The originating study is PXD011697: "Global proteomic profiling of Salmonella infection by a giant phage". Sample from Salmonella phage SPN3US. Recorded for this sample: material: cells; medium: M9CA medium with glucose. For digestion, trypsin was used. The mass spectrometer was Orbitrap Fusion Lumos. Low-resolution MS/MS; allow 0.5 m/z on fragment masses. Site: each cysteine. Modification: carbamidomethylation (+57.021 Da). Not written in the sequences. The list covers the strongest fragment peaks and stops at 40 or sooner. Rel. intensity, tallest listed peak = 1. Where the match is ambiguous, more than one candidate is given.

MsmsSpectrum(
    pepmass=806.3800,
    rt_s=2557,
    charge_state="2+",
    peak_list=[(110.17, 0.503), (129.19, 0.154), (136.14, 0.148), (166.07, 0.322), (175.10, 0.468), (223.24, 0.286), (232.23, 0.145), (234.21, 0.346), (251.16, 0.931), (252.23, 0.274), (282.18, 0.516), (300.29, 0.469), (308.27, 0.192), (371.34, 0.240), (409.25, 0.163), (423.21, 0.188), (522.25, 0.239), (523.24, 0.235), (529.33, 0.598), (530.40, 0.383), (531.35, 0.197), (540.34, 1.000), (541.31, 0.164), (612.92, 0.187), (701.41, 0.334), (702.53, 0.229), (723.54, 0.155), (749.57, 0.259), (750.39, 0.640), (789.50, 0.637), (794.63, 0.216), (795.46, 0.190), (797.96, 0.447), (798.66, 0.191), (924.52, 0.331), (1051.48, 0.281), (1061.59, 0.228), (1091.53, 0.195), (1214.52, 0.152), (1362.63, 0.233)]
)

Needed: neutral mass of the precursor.
1610.745 Da, obtained as 2 × (m/z − 1.00728).

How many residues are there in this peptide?
A total of 15 residues.

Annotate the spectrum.
imm H = 110.17; y1+ = 175.10; a2+ = 223.24; b2+ = 251.16; b3+ = 308.27; b4+ = 423.21; b5+ = 522.25; y5+ = 529.33; y7+ = 701.41

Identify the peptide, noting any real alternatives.
LHGDVCNDGDGVVVR
Reliability: secure
Alternatives: none close

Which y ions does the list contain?
y1, y5 and y7.